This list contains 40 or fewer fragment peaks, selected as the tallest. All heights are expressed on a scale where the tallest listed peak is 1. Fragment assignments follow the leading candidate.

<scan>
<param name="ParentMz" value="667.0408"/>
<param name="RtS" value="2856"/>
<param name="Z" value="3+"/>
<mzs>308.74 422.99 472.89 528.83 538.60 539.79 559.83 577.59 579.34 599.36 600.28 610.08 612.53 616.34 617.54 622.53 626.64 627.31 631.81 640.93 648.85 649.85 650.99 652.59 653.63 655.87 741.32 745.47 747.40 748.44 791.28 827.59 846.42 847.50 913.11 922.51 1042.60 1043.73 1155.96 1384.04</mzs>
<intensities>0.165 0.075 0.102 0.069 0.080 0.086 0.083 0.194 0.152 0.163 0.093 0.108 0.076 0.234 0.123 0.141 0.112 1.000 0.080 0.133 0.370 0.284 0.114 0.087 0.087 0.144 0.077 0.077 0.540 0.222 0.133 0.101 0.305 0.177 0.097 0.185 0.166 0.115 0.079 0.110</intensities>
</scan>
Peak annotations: 308.74 -> y5^2+ | 422.99 -> y7^2+ | 528.83 -> y9^2+ | 577.59 -> y10^2+ | 599.36 -> y5-17 | 616.34 -> y5 | 627.31 -> y11^2+ | 745.47 -> y6 | 747.40 -> b6 | 748.44 -> b6 M+1 | 791.28 -> y14^2+ | 846.42 -> b7 | 847.50 -> b7 M+1 | 913.11 -> b16^2+ | 1042.60 -> b9 | 1043.73 -> b9 M+1
Peptide matches:
1. YVRVNDVPVLVEPSTRR, 0.99
Modifications: none; Precursor error: -0.2 ppm; Matched intensity: 55%; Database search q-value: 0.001; Measured neutral mass: 1998.101 Da; Order taken from the database: Y1-R3, V4-D6, P13-R16

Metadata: Cleavage enzyme: trypsin. Run on LTQ Orbitrap Elite. MS2 resolution: low (0.5 m/z tolerance).